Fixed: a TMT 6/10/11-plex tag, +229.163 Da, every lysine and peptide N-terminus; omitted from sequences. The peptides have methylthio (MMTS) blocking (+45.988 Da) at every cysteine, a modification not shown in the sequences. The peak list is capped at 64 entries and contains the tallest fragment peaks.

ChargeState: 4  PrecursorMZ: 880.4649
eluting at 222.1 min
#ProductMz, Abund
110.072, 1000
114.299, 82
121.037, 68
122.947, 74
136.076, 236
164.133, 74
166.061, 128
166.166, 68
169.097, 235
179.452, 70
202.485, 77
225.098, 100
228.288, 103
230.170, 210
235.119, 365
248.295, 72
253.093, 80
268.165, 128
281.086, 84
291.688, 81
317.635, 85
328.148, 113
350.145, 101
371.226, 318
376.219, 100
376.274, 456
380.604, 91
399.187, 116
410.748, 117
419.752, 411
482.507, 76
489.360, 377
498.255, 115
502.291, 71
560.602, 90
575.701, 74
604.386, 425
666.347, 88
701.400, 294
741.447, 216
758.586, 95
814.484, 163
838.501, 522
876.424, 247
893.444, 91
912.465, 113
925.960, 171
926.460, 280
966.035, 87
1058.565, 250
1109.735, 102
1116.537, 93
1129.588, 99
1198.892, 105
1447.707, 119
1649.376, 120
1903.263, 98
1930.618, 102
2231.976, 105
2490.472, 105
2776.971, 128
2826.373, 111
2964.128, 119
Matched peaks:
* 376.27 = y1+
* 489.36 = y2+
* 604.39 = y3+
* 741.45 = y4+
* 371.23 = y4++
* 838.50 = y5+
* 419.75 = y5++
* 701.40 = b5+
* 814.48 = b6+
* 1058.57 = b8+
* 1129.59 = b9+
* 876.42 = b15++
* 925.96 = b16++
* 410.75 = y5-H2O++
* 169.10 = int(PA)
* 225.10 = int(DH-CO)
* 235.12 = int(HP)
* 253.09 = int(DH)
* 268.17 = int(PAV)
* 328.15 = int(PET)
* 350.15 = int(DHP)
* 399.19 = int(PETA)
* 498.26 = int(PETAV)
* 110.07 = H immonium
* 136.08 = Y immonium
* 230.17 = tag ion
* 926.46 = b16++ isotope
Potential peptides:
1. LGTAEIEDAMADHPAVPETAVIGYPHDIK, fairly high, 90%
Modified residues: only the fixed ones | Formula: C151[13C]8H250N36[15N]2O49S | Precursor mass error: +3.9 ppm | Measured neutral mass: 3517.830 Da

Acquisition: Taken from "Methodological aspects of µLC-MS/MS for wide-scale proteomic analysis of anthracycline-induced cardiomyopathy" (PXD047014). Sampled organism(s): Oryctolagus cuniculus. Recorded for this sample: strain: New Zealand White; material: left ventricular myocardium; tmt channels: daunorubicin-treated and saline control, 3 animals each. Proteolysis: trypsin. Measured on Q Exactive (HCD).